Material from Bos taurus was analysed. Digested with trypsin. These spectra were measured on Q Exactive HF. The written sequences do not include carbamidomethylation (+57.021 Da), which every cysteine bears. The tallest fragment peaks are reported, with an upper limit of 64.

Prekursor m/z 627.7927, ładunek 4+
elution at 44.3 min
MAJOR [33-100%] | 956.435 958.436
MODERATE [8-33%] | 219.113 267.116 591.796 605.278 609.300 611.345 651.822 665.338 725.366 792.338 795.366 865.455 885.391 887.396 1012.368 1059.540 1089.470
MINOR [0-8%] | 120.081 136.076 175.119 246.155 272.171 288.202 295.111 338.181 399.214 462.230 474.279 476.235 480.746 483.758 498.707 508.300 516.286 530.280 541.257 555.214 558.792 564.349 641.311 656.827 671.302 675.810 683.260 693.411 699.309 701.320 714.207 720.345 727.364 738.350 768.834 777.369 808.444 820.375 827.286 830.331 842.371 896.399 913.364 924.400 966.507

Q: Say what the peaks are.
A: y1 at 175.12 | y2 at 272.17 | y4 at 508.30 | y6 at 693.41 | y7 at 808.44 | y8 at 865.46 | y9 at 966.51 | y9++ at 483.76 | y11++ at 591.80 | y12++ at 665.34 | y16+++ at 609.30 | b6 at 683.26 | b7 at 830.33 | y12-NH3++ at 656.83 | b8-H2O at 913.36 | a3 at 338.18 | immonium F at 120.08

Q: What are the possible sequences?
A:
- IHDDDSFTTFFSETGN(deam)GKHVPR [98%]